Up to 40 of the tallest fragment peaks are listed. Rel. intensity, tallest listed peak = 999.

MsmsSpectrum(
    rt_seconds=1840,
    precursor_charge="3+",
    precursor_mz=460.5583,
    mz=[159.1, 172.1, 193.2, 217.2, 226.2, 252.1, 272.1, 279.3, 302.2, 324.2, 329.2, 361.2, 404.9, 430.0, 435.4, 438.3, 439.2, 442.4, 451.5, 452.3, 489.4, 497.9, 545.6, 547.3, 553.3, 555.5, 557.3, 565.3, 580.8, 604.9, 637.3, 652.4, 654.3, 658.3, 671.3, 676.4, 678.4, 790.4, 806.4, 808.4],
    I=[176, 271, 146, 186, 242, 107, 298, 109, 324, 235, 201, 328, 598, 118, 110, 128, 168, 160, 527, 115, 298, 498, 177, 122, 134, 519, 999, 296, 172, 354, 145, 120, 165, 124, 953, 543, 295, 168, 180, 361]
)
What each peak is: [(361.2, "y2"), (557.3, "y4"), (279.3, "y4++"), (671.3, "y5"), (808.4, "y6"), (404.9, "y6++"), (497.9, "y7++"), (555.5, "y8++"), (604.9, "y9++"), (172.1, "b2"), (654.3, "y5-NH3"), (806.4, "b7-NH3"), (159.1, "imm. W")]
Possible peptides:
- GNVDWHNPVWR: near certain, 99%
PTMs: none; Formula: C63H86N20O16; Calculated mass: 1378.6531 Da; Cleavages seen: 7 of 10; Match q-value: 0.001; Precursor neutral mass: 1378.653 Da; Residues whose order the peaks leave open: G1-N2, P8-V9, W10-R11

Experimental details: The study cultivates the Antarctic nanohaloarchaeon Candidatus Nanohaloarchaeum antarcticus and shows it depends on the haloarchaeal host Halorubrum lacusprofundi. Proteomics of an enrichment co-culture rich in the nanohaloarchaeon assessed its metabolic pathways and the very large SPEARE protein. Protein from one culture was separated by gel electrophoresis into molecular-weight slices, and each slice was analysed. The sample: run type: fraction series; organism: Candidatus Nanohaloarchaeum antarcticus with Halorubrum lacusprofundi (enrichment co-culture); material: cells (whole cell protein extract); extract: SDS-PAGE gel slice, in-gel trypsin digest; fraction: gel slice below 52 kDa. The sample was digested using trypsin. The data come from Orbitrap Fusion Lumos. Low-resolution MS/MS; allow 0.5 m/z on fragment masses.